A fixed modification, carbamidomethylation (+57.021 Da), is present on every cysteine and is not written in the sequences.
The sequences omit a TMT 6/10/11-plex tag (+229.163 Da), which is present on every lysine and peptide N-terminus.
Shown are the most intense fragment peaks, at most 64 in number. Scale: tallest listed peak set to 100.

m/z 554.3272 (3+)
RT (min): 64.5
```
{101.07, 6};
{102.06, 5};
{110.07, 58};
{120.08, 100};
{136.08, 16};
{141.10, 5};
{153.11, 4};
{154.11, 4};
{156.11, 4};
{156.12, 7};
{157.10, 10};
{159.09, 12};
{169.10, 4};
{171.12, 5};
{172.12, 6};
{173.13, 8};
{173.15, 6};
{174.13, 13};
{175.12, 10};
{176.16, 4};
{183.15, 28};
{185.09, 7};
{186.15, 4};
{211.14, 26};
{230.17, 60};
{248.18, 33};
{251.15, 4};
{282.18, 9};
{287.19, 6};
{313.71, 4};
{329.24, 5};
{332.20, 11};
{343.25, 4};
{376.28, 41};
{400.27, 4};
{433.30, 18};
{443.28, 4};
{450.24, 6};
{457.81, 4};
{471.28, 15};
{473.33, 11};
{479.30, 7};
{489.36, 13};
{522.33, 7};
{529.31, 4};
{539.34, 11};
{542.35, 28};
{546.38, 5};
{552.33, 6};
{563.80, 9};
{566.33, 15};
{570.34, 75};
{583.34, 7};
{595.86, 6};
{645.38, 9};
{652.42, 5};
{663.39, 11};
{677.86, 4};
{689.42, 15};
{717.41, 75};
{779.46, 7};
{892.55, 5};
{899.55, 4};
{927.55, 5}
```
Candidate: none found

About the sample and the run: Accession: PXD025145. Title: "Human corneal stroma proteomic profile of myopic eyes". Sample origin: Homo sapiens. Recorded for this sample: run type: fraction series; material: corneal stroma tissue (surgical lenticule); clinical group: myopia; tmt channels: low myopia (3 pools) and high myopia (3 pools); fraction: fraction 14. Protease: trypsin. MS/MS on Q Exactive, fragmentation by HCD.